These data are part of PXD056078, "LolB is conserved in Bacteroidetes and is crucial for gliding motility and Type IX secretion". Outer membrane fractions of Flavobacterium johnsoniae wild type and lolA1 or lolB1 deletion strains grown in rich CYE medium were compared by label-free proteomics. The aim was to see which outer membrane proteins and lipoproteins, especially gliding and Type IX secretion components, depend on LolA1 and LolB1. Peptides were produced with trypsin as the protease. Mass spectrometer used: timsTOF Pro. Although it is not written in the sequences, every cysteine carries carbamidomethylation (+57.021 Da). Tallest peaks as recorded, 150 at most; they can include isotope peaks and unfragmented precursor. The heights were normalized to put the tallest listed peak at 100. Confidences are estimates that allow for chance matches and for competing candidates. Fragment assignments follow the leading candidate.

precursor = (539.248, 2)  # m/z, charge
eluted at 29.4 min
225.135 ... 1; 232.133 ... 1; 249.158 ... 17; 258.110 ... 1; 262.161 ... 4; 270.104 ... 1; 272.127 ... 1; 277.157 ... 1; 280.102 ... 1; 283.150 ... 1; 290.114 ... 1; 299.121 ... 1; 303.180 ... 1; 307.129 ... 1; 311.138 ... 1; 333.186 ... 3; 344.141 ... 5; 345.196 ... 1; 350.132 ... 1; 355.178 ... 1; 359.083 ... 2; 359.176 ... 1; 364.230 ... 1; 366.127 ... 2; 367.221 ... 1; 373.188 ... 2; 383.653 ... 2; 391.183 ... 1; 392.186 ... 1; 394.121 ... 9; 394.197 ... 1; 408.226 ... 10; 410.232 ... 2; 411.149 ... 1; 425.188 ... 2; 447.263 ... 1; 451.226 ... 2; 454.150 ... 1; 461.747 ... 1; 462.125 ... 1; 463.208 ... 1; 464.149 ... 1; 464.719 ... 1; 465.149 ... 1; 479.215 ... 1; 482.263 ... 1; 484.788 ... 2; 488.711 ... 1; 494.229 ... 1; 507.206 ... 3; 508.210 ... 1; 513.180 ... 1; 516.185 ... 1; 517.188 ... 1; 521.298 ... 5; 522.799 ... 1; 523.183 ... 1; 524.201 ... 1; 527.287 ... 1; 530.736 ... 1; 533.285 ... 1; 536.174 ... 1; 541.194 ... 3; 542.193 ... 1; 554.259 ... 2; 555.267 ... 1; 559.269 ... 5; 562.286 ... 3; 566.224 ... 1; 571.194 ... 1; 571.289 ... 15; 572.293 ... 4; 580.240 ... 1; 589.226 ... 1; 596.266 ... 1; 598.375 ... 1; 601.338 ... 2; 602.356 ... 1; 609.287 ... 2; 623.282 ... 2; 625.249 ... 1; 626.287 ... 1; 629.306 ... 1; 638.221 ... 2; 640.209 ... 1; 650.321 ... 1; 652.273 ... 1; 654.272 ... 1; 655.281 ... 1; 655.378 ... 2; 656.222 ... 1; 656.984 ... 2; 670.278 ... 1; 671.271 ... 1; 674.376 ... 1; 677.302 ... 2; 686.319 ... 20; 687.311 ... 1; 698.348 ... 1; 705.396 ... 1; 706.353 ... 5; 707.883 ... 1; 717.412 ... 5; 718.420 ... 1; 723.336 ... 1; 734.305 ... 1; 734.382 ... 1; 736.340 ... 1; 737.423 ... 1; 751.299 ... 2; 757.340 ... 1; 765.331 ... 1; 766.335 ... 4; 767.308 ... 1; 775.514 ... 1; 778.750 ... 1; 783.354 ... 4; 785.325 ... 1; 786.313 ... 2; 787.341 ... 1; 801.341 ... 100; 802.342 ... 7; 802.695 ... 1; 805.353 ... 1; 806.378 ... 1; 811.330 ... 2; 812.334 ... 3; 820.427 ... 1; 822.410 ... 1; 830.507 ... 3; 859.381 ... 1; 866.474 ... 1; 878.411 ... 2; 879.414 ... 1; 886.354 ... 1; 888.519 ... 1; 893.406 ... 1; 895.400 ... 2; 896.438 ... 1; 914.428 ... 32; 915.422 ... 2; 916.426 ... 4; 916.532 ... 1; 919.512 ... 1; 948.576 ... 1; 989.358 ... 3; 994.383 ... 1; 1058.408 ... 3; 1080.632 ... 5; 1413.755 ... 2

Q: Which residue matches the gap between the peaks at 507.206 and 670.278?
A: Between the peaks lies a gap of 163.072, matching tyrosine (Y), for which the residue mass is 163.063.

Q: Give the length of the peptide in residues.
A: Length: 8 residues.

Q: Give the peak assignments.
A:
249.158,a2
277.157,b2
311.138,YF internal
408.226,y3
479.215,a4
507.206,b4
508.210,b4 M+1
530.736,p-17^2
541.194,DDYF internal
542.193,DDYF internal M+1
554.259,y4-17
555.267,y4-17 M+1
571.289,y4
572.293,y4 M+1
652.273,b5-18
670.278,b5
686.319,y5
801.341,y6
802.342,y6 M+1
914.428,y7

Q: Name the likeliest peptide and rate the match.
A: YIDDYFNK
Conf.: 0.99
Not ruled out: -